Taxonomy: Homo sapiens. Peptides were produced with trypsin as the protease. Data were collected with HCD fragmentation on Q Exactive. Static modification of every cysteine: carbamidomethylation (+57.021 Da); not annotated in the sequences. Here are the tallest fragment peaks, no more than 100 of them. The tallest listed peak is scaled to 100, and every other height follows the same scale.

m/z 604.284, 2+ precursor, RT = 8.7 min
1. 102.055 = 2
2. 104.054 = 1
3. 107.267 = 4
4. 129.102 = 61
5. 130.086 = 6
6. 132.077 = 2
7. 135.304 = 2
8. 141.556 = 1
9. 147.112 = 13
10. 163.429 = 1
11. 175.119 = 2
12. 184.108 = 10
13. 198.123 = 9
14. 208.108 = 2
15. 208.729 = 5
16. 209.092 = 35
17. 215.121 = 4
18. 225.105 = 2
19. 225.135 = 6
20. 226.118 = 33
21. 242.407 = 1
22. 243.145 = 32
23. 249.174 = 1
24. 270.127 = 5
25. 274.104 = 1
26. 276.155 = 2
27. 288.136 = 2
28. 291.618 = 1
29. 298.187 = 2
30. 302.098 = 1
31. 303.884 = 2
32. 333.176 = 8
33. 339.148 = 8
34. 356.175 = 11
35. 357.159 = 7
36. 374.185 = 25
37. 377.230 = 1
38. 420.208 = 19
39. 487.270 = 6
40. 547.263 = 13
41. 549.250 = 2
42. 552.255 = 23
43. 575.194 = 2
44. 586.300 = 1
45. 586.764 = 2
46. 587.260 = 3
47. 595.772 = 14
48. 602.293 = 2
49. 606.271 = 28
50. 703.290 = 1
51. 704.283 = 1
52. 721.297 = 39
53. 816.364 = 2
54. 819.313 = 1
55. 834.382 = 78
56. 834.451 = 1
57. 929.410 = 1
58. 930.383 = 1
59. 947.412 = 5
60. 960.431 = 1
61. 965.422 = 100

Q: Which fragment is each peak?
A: 147.112 [y1 +K]; 276.155 [y2 +E]; 333.176 [y3 +G]; 420.208 [y4 +S]; 549.250 [y5 +E]; 606.271 [y6 +G]; 721.297 [y7 +D]; 834.382 [y8 +I]; 965.422 [y9 +M]; 547.263 [y10++ +K]; 243.145 [b2 +NK]; 374.185 [b3 +M]; 487.270 [b4 +I]; 602.293 [b5 +D]; 129.102 [y1-H2O]; 130.086 [y1-NH3]; 703.290 [y7-H2O]; 816.364 [y8-H2O]; 947.412 [y9-H2O]; 225.135 [b2-H2O]; 226.118 [b2-NH3]; 356.175 [b3-H2O]; 357.159 [b3-NH3]; 595.772 [parent-NH3++]; 274.104 [int. GES]; 302.098 [int. DGE]; 102.055 [immonium E]; 104.054 [immonium M]

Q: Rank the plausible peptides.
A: NKMIDGESGEK
Estimated probability: 0.99

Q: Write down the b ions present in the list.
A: b2, b3, b4 and b5.

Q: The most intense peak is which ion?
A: Ion y9 is the peak at m/z 965.422: the last 9 residues (MIDGESGEK), charge 1+.

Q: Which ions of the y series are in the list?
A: y1, y2, y3, y4, y5, y6, y7, y8, y9 and y10.